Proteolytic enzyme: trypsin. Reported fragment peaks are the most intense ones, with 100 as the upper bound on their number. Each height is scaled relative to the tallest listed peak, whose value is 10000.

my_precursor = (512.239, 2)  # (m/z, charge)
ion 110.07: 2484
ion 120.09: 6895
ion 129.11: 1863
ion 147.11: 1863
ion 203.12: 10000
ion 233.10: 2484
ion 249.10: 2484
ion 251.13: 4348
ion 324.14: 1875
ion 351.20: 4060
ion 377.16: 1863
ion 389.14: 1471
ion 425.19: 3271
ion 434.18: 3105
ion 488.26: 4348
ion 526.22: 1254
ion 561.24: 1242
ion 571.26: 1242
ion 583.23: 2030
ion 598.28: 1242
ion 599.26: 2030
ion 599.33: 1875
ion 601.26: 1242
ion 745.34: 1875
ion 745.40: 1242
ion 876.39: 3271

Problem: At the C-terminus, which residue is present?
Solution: K = lysine.

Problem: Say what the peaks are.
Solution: 147.11: y1; 351.20: y3; 488.26: y4; 876.39: y7; 251.13: a2

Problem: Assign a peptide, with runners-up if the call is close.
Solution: {"FMEQHGFK": "95%"}

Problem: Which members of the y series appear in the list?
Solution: y1, y3, y4 and y7.

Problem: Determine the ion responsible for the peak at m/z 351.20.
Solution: The ion y3 accounts for m/z 351.20: the last 3 residues (GFK), charge 1+.

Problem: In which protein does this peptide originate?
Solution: Endoribonuclease VapD homolog (HP_0967, O25620, Helicobacter pylori), residues 30 to 37.

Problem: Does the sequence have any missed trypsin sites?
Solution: Missed sites: 0.